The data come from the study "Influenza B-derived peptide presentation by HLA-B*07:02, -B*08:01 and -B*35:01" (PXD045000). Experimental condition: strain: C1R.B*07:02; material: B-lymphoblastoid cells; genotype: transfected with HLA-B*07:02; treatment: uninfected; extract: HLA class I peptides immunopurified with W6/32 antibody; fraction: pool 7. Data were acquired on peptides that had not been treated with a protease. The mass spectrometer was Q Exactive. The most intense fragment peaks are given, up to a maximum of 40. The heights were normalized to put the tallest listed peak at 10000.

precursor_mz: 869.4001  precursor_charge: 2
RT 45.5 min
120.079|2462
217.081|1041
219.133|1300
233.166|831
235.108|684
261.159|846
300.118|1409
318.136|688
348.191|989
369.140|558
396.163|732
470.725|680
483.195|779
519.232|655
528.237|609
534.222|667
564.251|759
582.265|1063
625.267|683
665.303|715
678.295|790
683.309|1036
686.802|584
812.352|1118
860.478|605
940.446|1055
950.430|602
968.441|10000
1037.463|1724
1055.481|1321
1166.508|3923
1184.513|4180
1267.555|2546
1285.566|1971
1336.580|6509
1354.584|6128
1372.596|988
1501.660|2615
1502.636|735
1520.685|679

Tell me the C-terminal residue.
Serine, i.e. S.

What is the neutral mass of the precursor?
Taking the proton mass 1.00728 off the m/z and then multiplying by 2 gives 1736.786 Da.

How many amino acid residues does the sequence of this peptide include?
A total of 17 residues.

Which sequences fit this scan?
SNGHSVTEGVSETSFLS
Confidence in the match: 99%
Also possible: none in contention

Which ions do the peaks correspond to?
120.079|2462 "imm F"
217.081|1041 "internal SE"
219.133|1300 "y2"
233.166|831 "internal FL-CO"
235.108|684 "internal SF"
261.159|846 "internal FL"
300.118|1409 "?"
318.136|688 "?"
348.191|989 "y3-H2O"
369.140|558 "?"
396.163|732 "b4"
470.725|680 "?"
483.195|779 "b5"
519.232|655 "b11-H2O 2+"
528.237|609 "b11 2+"
534.222|667 "?"
564.251|759 "b6-H2O"
582.265|1063 "b6"
625.267|683 "?"
665.303|715 "b7-H2O"
678.295|790 "b14-NH3 2+"
683.309|1036 "b7"
686.802|584 "b14 2+"
812.352|1118 "b8"
860.478|605 "?"
940.446|1055 "a10"
950.430|602 "b10-H2O"
968.441|10000 "b10"
1037.463|1724 "b11-H2O"
1055.481|1321 "b11"
1166.508|3923 "b12-H2O"
1184.513|4180 "b12"
1267.555|2546 "b13-H2O"
1285.566|1971 "b13"
1336.580|6509 "?"
1354.584|6128 "b14-H2O"
1372.596|988 "b14"
1501.660|2615 "b15-H2O"
1502.636|735 "b15-NH3"
1520.685|679 "?"

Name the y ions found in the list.
y2.